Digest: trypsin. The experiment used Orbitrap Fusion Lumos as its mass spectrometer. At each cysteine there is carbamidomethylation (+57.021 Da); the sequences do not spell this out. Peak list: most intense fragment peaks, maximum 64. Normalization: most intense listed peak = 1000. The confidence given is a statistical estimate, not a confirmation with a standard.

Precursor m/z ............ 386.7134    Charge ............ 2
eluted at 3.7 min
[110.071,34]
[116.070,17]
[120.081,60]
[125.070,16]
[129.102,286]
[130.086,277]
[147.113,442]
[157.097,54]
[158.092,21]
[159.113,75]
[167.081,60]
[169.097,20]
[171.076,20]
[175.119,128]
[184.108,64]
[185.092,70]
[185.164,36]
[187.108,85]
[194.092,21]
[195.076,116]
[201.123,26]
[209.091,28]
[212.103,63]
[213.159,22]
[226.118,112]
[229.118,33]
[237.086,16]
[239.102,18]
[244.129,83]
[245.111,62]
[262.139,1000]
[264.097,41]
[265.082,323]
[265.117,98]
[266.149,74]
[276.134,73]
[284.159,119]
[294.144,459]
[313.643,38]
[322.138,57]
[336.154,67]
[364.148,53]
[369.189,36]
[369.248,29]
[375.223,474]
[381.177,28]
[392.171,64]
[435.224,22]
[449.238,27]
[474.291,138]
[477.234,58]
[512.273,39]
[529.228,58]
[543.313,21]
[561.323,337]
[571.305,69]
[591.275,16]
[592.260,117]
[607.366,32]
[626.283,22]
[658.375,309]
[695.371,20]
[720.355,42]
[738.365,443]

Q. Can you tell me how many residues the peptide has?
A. Length: 7 residues.

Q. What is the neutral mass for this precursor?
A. Take the m/z, subtract 1.00728, multiply what remains by 2, and you get 771.412 Da.

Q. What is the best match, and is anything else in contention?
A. NPSVIDK
How sure: 99%

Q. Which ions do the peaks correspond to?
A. 147.113 is y1 | 262.139 is y2 | 375.223 is y3 | 474.291 is y4 | 561.323 is y5 | 658.375 is y6 | 212.103 is b2 | 129.102 is y1-18 | 130.086 is y1-17 | 244.129 is y2-18 | 245.111 is y2-17 | 543.313 is y5-18 | 194.092 is b2-18 | 195.076 is b2-17 | 381.177 is b4-17 | 184.108 is a2 | 157.097 is internal PS-28 | 159.113 is internal SV-28 | 167.081 is internal PS-18 | 169.097 is internal SV-18 | 185.092 is internal PS | 185.164 is internal VI-28 | 187.108 is internal SV | 201.123 is internal ID-28 | 213.159 is internal VI | 229.118 is internal ID | 266.149 is internal PSV-18 | 284.159 is internal PSV | 512.273 is internal PSVID

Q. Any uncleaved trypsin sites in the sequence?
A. Missed cleavages: none.

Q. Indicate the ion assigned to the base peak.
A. For m/z 262.139, the assignment is y2: the last 2 residues (DK), charge 1+.

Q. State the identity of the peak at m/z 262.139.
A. m/z 262.139 is due to y2, that is, the last 2 residues (DK), charge 1+.

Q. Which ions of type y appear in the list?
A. y1, y2, y3, y4, y5 and y6.